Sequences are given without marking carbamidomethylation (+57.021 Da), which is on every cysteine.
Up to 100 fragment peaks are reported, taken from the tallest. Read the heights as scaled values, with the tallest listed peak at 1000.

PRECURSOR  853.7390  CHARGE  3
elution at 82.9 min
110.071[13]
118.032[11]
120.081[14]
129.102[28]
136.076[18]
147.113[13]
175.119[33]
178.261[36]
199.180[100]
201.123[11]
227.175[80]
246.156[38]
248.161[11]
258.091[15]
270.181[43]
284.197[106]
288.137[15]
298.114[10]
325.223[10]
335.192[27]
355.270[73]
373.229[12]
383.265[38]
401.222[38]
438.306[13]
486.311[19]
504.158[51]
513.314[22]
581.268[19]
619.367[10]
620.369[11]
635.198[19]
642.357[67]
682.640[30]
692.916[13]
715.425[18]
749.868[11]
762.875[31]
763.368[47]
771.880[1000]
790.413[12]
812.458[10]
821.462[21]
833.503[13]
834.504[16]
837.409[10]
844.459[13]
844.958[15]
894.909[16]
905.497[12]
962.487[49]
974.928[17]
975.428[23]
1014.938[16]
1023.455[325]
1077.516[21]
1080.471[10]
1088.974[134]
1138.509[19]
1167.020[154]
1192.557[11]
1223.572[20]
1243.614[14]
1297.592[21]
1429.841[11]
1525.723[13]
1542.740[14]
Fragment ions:
175.12: y1
199.18: a2
201.12: internal-TV
227.18: b2
246.16: y2
258.09: internal-PC
270.18: internal-LGV
284.20: b3
288.14: internal-GVM
355.27: a4
383.27: b4
401.22: internal-LGVM
504.16: internal-PCMD
581.27: internal-PPRDD
762.88: y14-H2O(2+)
763.37: y14-NH3(2+)
771.88: y14(2+)
790.41: y7
894.91: y16(2+)
962.49: y9
974.93: y17(2+)
975.43: y17(2+) M+1
1014.94: y18-NH3(2+)
1023.46: y18(2+)
1077.52: y10
1080.47: y19-NH3(2+)
1088.97: y19(2+)
1138.51: y20(2+)
1167.02: y21(2+)
1223.57: y22(2+)
1525.72: y14-NH3
1542.74: y14
Best match: ILGVMPCMDPPRDDTAQTVSEAR (99%)
Mods: only the fixed ones
Precursor mass error: +1.0 ppm
Intensity explained: 81%
Bond coverage: 13 of 22
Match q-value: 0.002
Organism: Saccharomyces cerevisiae

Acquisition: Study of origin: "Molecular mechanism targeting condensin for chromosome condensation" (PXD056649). The biological material was derived from Saccharomyces cerevisiae. Sample conditions: material: recombinant full-length Sgo1 with condensin holo-complex; treatment: BS3 crosslinking; extract: gel band, GluC then trypsin digest. Proteins were cut into peptides with trypsin. The instrument was Orbitrap Fusion Lumos.